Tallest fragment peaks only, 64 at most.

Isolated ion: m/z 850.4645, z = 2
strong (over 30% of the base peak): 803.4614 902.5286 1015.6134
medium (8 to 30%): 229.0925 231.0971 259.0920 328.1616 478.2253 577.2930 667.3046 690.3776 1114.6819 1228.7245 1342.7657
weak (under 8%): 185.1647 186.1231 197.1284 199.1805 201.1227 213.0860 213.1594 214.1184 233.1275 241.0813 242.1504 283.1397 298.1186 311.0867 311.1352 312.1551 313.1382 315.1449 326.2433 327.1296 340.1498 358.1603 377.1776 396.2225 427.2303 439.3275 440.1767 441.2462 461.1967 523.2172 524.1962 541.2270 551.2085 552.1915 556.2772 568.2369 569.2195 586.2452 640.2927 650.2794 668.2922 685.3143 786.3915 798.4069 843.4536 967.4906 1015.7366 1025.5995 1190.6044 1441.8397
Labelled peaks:
377.1776,y3 +SDR
478.2253,y4 +T
577.2930,y5 +V
690.3776,y6 +L
803.4614,y7 +I
902.5286,y8 +V
1015.6134,y9 +L
1114.6819,y10 +V
1228.7245,y11 +N
1342.7657,y12 +N
1441.8397,y13 +V
259.0920,b2 +EE
358.1603,b3 +V
586.2452,b5 +NN
685.3143,b6 +V
461.1967,y4-NH3
241.0813,b2-H2O
340.1498,b3-H2O
568.2369,b5-H2O
569.2195,b5-NH3
667.3046,b6-H2O
668.2922,b6-NH3
231.0971,a2
185.1647,VL-CO internal
186.1231,VN-CO internal
201.1227,VT internal
213.1594,VL internal
214.1184,VN internal
229.0925,NN internal
326.2433,LVI internal
328.1616,VNN internal
427.2303,VNNV internal
439.3275,LVIL internal
441.2462,NNVL internal
Candidate: EEVNNVLVILVTSDR
Match probability: 99%
Mods: none; Monoisotopic mass: 1698.9152 Da; Share of listed intensity explained: 81%; Protein's organism: Chlorobaculum tepidum

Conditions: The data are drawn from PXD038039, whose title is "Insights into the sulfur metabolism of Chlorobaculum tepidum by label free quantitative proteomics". The analysed material came from Chlorobaculum tepidum TLS. Proteolysis: trypsin. The fragmentation method was HCD.